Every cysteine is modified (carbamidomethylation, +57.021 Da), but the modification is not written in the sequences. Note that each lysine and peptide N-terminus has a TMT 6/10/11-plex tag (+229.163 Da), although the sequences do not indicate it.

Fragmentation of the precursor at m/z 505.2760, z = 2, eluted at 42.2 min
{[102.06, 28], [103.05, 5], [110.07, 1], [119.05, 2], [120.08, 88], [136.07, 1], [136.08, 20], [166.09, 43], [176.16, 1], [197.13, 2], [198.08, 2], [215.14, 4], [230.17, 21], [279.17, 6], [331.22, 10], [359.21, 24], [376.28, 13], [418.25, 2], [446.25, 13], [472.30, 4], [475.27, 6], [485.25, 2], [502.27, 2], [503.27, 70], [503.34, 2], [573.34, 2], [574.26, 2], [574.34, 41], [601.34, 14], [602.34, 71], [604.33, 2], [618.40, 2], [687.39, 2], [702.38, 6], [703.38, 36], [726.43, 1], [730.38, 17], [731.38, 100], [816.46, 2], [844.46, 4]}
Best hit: ESGVELF
Certainty: near certain, 99%
Alternatives: -
Modified residues: only the fixed ones | Precursor error: +4.3 ppm | Taxon: Homo sapiens | Observed mass: 1008.537 Da | Stretches of unproven order: none
Fragment ions:
| m/z | ion |
|---|---|
| 731.38 | b(5) |
| 120.08 | Imm-F |
| 602.34 | b(4) |
| 503.27 | b(3) |
| 166.09 | y(1) |
| 574.34 | a(4) |
| 703.38 | a(5) |
| 102.06 | Imm-E |
| 359.21 | b(1) |
| 230.17 | tag ion |
| 446.25 | b(2) |
| 331.22 | a(1) |
| 475.27 | a(3) |
| 279.17 | y(2) |
| 844.46 | b(6) |
| 485.25 | b(3)-H2O |
| 418.25 | a(2) |

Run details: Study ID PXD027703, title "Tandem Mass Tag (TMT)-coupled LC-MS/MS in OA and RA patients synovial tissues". The sample was sourced from Homo sapiens. Sample conditions: run type: fraction series; material: synovial tissue; mixed groups: rheumatoid arthritis pools and osteoarthritis pools; extract: high pH reversed-phase peptide fraction. The proteins were cleaved with trypsin. Instrument: Q Exactive; fragmentation: HCD.